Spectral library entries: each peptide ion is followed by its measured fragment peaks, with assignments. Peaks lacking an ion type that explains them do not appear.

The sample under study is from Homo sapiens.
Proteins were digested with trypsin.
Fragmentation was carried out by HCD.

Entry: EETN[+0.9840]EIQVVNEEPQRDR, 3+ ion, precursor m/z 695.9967
102.056	1312 "a1"
175.120	1721 "y1"
217.082	1330 "internal TN[+0.9840]"
231.098	1853 "a2"
241.082	1770 "b2-H2O"
245.077	929 "internal N[+0.9840]E"
259.092	1312 "b2"
342.131	956 "b3-H2O"
346.125	1261 "internal ETN[+0.9840]"
400.703	605 "y6²⁺"
522.249	1658 "y8²⁺"
571.784	2780 "y9²⁺"
586.197	658 "b5-H2O"
609.964	876 "y15³⁺"
621.318	3271 "y10²⁺"
676.834	1798 "y11-NH3²⁺"
685.346	6904 "y11²⁺"
741.888	9999 "y12²⁺"
797.900	730 "y13-NH3²⁺"
806.411	2846 "y13²⁺"
863.923	4873 "y14²⁺"
914.447	5273 "y15²⁺"
Match confidence: 99%